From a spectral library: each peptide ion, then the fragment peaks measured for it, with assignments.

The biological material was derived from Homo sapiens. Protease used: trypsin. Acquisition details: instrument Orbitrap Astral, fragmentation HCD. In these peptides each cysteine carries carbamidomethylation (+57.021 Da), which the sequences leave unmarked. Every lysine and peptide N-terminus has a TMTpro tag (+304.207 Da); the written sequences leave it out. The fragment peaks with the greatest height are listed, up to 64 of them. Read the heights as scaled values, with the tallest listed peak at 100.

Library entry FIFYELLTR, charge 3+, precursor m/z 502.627
BEGIN PEAKS
m/z = 136.075 | I = 100 | ann = Imm-Y
m/z = 120.081 | I = 61 | ann = Imm-F
m/z = 452.281 | I = 57 | ann = b1
m/z = 565.363 | I = 54 | ann = b2
m/z = 631.373 | I = 39 | ann = y5
m/z = 815.939 | I = 38
m/z = 794.437 | I = 35 | ann = y6
m/z = 852.026 | I = 32
m/z = 712.432 | I = 31 | ann = b3
m/z = 175.118 | I = 28 | ann = y1
m/z = 955.184 | I = 24
m/z = 844.511 | I = 24
m/z = 646.354 | I = 24
m/z = 1159.085 | I = 22
m/z = 699.140 | I = 22
m/z = 305.212 | I = 21 | ann = whole tag
m/z = 265.118 | I = 20
m/z = 564.387 | I = 16
m/z = 157.108 | I = 15 | ann = y1-H2O
m/z = 276.167 | I = 15 | ann = y2
m/z = 912.074 | I = 14
m/z = 397.721 | I = 14 | ann = y6²⁺
m/z = 1166.130 | I = 13
m/z = 113.071 | I = 13
m/z = 230.168 | I = 13
m/z = 719.391 | I = 12
m/z = 259.140 | I = 12 | ann = y2-NH3
m/z = 576.340 | I = 12
m/z = 565.830 | I = 12
m/z = 431.217 | I = 12
m/z = 424.292 | I = 11
m/z = 158.093 | I = 11 | ann = y1-NH3
m/z = 648.418 | I = 10
m/z = 1365.822 | I = 10
m/z = 617.896 | I = 10
m/z = 438.266 | I = 9
m/z = 546.294 | I = 9
m/z = 463.220 | I = 8
m/z = 183.148 | I = 8
m/z = 547.338 | I = 8
m/z = 1003.543 | I = 7
m/z = 234.184 | I = 7
m/z = 862.556 | I = 7
m/z = 346.140 | I = 7
m/z = 398.204 | I = 7
m/z = 371.239 | I = 6 | ann = y3-H2O
m/z = 590.344 | I = 6
m/z = 293.202 | I = 6
m/z = 539.377 | I = 6
m/z = 173.128 | I = 5
m/z = 896.444 | I = 5
m/z = 684.436 | I = 5 | ann = a3
m/z = 283.146 | I = 5
m/z = 115.086 | I = 5
m/z = 803.461 | I = 5
m/z = 912.970 | I = 5
m/z = 856.553 | I = 4
m/z = 594.366 | I = 4
m/z = 660.430 | I = 4
m/z = 792.500 | I = 4
m/z = 304.208 | I = 4
m/z = 448.130 | I = 4
m/z = 941.511 | I = 4 | ann = y7
m/z = 778.477 | I = 4
END PEAKS
Probability: 99%

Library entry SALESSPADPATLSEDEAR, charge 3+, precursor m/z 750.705
BEGIN PEAKS
m/z = 284.123 | I = 100 | ann = internal PAD
m/z = 1088.525 | I = 98 | ann = y10
m/z = 576.369 | I = 71 | ann = b3
m/z = 706.298 | I = 49 | ann = y6
m/z = 819.381 | I = 44 | ann = y7
m/z = 705.411 | I = 42 | ann = b4
m/z = 375.197 | I = 35 | ann = y3
m/z = 920.432 | I = 34 | ann = y8
m/z = 792.439 | I = 33 | ann = b5
m/z = 169.096 | I = 32 | ann = internal PA
m/z = 879.474 | I = 32 | ann = b6
m/z = 463.284 | I = 30 | ann = b2
m/z = 861.463 | I = 28 | ann = b6-H2O
m/z = 270.146 | I = 26 | ann = internal PAT
m/z = 141.102 | I = 25 | ann = internal PA-CO
m/z = 246.156 | I = 24 | ann = y2
m/z = 175.118 | I = 24 | ann = y1
m/z = 729.884 | I = 18
m/z = 185.091 | I = 17 | ann = internal SP
m/z = 1203.542 | I = 17 | ann = y11
m/z = 1285.304 | I = 16
m/z = 110.071 | I = 16
m/z = 933.526 | I = 14
m/z = 367.159 | I = 14
m/z = 381.176 | I = 14 | ann = internal PADP
m/z = 1296.309 | I = 12
m/z = 991.459 | I = 12 | ann = y9
m/z = 353.711 | I = 12
m/z = 337.224 | I = 12
m/z = 1645.256 | I = 12
m/z = 187.143 | I = 12
m/z = 589.484 | I = 11
m/z = 371.156 | I = 11 | ann = internal SPAD
m/z = 422.228 | I = 11
m/z = 422.733 | I = 11
m/z = 1070.504 | I = 11 | ann = y10-H2O
m/z = 392.245 | I = 11 | ann = b1
m/z = 252.134 | I = 11 | ann = internal PAT-H2O
m/z = 902.420 | I = 11 | ann = y8-H2O
m/z = 636.031 | I = 10
m/z = 774.425 | I = 10 | ann = b5-H2O
m/z = 323.225 | I = 10
m/z = 1371.655 | I = 10 | ann = y13
m/z = 677.414 | I = 10 | ann = a4
m/z = 768.024 | I = 10
m/z = 435.288 | I = 10 | ann = a2
m/z = 1162.601 | I = 10 | ann = b9
m/z = 1174.032 | I = 10
m/z = 387.720 | I = 9
m/z = 860.487 | I = 9
m/z = 199.072 | I = 9
m/z = 990.384 | I = 9
m/z = 1275.590 | I = 9
m/z = 242.149 | I = 9
m/z = 690.409 | I = 9
m/z = 793.070 | I = 9
m/z = 601.279 | I = 8
m/z = 421.728 | I = 8
m/z = 536.340 | I = 8
m/z = 312.154 | I = 8
m/z = 536.256 | I = 8 | ann = y10-NH3²⁺
m/z = 256.128 | I = 8 | ann = internal SPA
m/z = 1047.567 | I = 8 | ann = b8
m/z = 684.365 | I = 8
END PEAKS
Probability: 99%

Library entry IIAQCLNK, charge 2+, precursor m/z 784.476
BEGIN PEAKS
m/z = 418.298 | I = 100 | ann = b1
m/z = 531.382 | I = 53 | ann = b2
m/z = 305.214 | I = 48 | ann = whole tag
m/z = 390.304 | I = 42 | ann = a1
m/z = 602.422 | I = 35 | ann = b3
m/z = 451.320 | I = 31 | ann = y1
m/z = 565.363 | I = 25 | ann = y2
m/z = 730.478 | I = 20 | ann = b4
m/z = 1037.574 | I = 20 | ann = y6
m/z = 838.481 | I = 20 | ann = y4
m/z = 890.509 | I = 18 | ann = b5
m/z = 230.170 | I = 18
m/z = 1412.832 | I = 17
m/z = 1150.662 | I = 17 | ann = y7
m/z = 1407.814 | I = 16
m/z = 678.448 | I = 14 | ann = y3
m/z = 233.179 | I = 12
m/z = 1406.819 | I = 11
m/z = 1411.834 | I = 11
m/z = 862.514 | I = 10 | ann = a5
m/z = 388.288 | I = 10
m/z = 966.540 | I = 8 | ann = y5
m/z = 619.447 | I = 8
m/z = 949.506 | I = 8 | ann = y5-NH3
m/z = 232.177 | I = 7
m/z = 1410.825 | I = 7
m/z = 775.961 | I = 6 | ann = prec-NH3²⁺
m/z = 975.596 | I = 5 | ann = a6
m/z = 1117.647 | I = 5 | ann = b7
m/z = 1390.784 | I = 5
m/z = 1338.786 | I = 5
m/z = 799.497 | I = 5
m/z = 503.387 | I = 5 | ann = a2
m/z = 1118.618 | I = 5
m/z = 360.131 | I = 4 | ann = internal AQC
m/z = 702.484 | I = 4 | ann = a4
m/z = 304.229 | I = 4
m/z = 912.580 | I = 4
m/z = 382.206 | I = 4
m/z = 1003.587 | I = 4 | ann = b6
m/z = 1394.812 | I = 4
m/z = 179.170 | I = 3
m/z = 548.332 | I = 3 | ann = y2-NH3
m/z = 1263.749 | I = 3
m/z = 678.351 | I = 3
m/z = 530.382 | I = 3
m/z = 417.296 | I = 3
m/z = 110.071 | I = 3
m/z = 876.433 | I = 3
m/z = 473.219 | I = 3 | ann = internal IAQC
m/z = 1405.825 | I = 3
m/z = 1020.547 | I = 3 | ann = y6-NH3
m/z = 1072.626 | I = 3
m/z = 661.417 | I = 3 | ann = y3-NH3
m/z = 1409.842 | I = 2
m/z = 1135.641 | I = 2
m/z = 574.424 | I = 2 | ann = a3
m/z = 990.535 | I = 2
m/z = 989.529 | I = 2
m/z = 410.246 | I = 2
m/z = 229.166 | I = 2
m/z = 200.103 | I = 2 | ann = internal AQ
m/z = 808.520 | I = 2
m/z = 716.067 | I = 2
END PEAKS
Probability: 99%

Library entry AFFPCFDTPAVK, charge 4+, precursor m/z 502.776
BEGIN PEAKS
m/z = 120.080 | I = 100 | ann = Imm-F
m/z = 451.318 | I = 85 | ann = y1
m/z = 670.387 | I = 84 | ann = b3
m/z = 523.321 | I = 52 | ann = b2
m/z = 376.249 | I = 33 | ann = b1
m/z = 550.386 | I = 20 | ann = y2
m/z = 495.323 | I = 19 | ann = a2
m/z = 258.090 | I = 17 | ann = internal PC
m/z = 669.854 | I = 16 | ann = y9²⁺
m/z = 621.420 | I = 15 | ann = y3
m/z = 645.430 | I = 15
m/z = 621.236 | I = 15
m/z = 520.190 | I = 13
m/z = 405.159 | I = 11 | ann = internal FPC
m/z = 230.097 | I = 11
m/z = 785.833 | I = 11
m/z = 169.099 | I = 10
m/z = 1006.519 | I = 10
m/z = 719.486 | I = 10
m/z = 1041.018 | I = 10
m/z = 230.168 | I = 9
m/z = 790.008 | I = 9
m/z = 758.520 | I = 8
m/z = 418.307 | I = 8
m/z = 718.473 | I = 8 | ann = y4
m/z = 388.287 | I = 8
m/z = 648.310 | I = 8
m/z = 532.389 | I = 8
m/z = 749.395 | I = 8
m/z = 647.429 | I = 8
m/z = 927.468 | I = 8 | ann = b5
m/z = 603.220 | I = 7
m/z = 656.355 | I = 7
m/z = 305.213 | I = 7 | ann = whole tag
m/z = 115.086 | I = 7
m/z = 524.185 | I = 7
m/z = 263.100 | I = 6 | ann = internal FD
m/z = 531.380 | I = 6
m/z = 577.242 | I = 5
m/z = 377.163 | I = 5
m/z = 199.108 | I = 5 | ann = internal TP
m/z = 775.923 | I = 5
m/z = 419.299 | I = 5
m/z = 650.308 | I = 5
m/z = 275.700 | I = 5 | ann = y2²⁺
m/z = 227.102 | I = 4
m/z = 513.284 | I = 4
m/z = 642.393 | I = 4 | ann = a3
m/z = 768.302 | I = 4
m/z = 184.151 | I = 4
m/z = 613.284 | I = 4
m/z = 233.181 | I = 4
m/z = 521.273 | I = 4
m/z = 446.185 | I = 4
m/z = 390.704 | I = 4
m/z = 836.470 | I = 4
m/z = 559.235 | I = 3
m/z = 229.119 | I = 3
m/z = 420.205 | I = 3
m/z = 1075.546 | I = 3
m/z = 183.148 | I = 3
m/z = 177.112 | I = 3
m/z = 819.526 | I = 3 | ann = y5
m/z = 586.202 | I = 3
END PEAKS
Probability: 99%

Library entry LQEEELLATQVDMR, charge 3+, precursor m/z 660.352
BEGIN PEAKS
m/z = 878.457 | I = 100
m/z = 933.480 | I = 69 | ann = b5
m/z = 306.158 | I = 69 | ann = y2
m/z = 820.400 | I = 32 | ann = y7
m/z = 868.943 | I = 29
m/z = 804.441 | I = 26 | ann = b4
m/z = 418.299 | I = 22 | ann = b1
m/z = 749.359 | I = 22 | ann = y6
m/z = 675.404 | I = 21 | ann = b3
m/z = 175.118 | I = 20 | ann = y1
m/z = 546.358 | I = 17 | ann = b2
m/z = 870.174 | I = 17
m/z = 241.084 | I = 15 | ann = internal EE-H2O
m/z = 1050.375 | I = 15
m/z = 1047.571 | I = 15
m/z = 632.411 | I = 14
m/z = 421.184 | I = 13 | ann = y3
m/z = 799.080 | I = 13
m/z = 906.466 | I = 13
m/z = 547.338 | I = 13
m/z = 951.477 | I = 12
m/z = 648.309 | I = 11 | ann = y5
m/z = 259.091 | I = 11 | ann = internal EE
m/z = 893.733 | I = 10
m/z = 1154.158 | I = 10
m/z = 753.708 | I = 9
m/z = 671.700 | I = 9
m/z = 849.945 | I = 9
m/z = 878.247 | I = 9
m/z = 1046.573 | I = 8 | ann = b6
m/z = 876.476 | I = 8
m/z = 1175.598 | I = 8 | ann = y10
m/z = 230.112 | I = 7 | ann = internal TQ
m/z = 1169.607 | I = 7
m/z = 1162.956 | I = 7
m/z = 700.828 | I = 7
m/z = 393.719 | I = 7
m/z = 802.381 | I = 7 | ann = y7-H2O
m/z = 652.303 | I = 7
m/z = 477.265 | I = 7
m/z = 878.203 | I = 7
m/z = 878.393 | I = 7
m/z = 548.330 | I = 7
m/z = 647.401 | I = 6 | ann = a3
m/z = 719.900 | I = 6
m/z = 837.950 | I = 6
m/z = 547.294 | I = 6
m/z = 616.343 | I = 6
m/z = 520.253 | I = 6 | ann = y4
m/z = 630.307 | I = 6 | ann = y5-H2O
m/z = 523.789 | I = 6 | ann = y9²⁺
m/z = 435.324 | I = 6
m/z = 1049.250 | I = 6
m/z = 904.990 | I = 6
m/z = 323.225 | I = 6
m/z = 925.988 | I = 6
m/z = 404.158 | I = 6 | ann = y3-NH3
m/z = 1726.895 | I = 6
m/z = 760.725 | I = 5
m/z = 618.382 | I = 5
m/z = 351.188 | I = 5
m/z = 110.071 | I = 5
m/z = 427.264 | I = 5
m/z = 1326.613 | I = 5
END PEAKS
Probability: 99%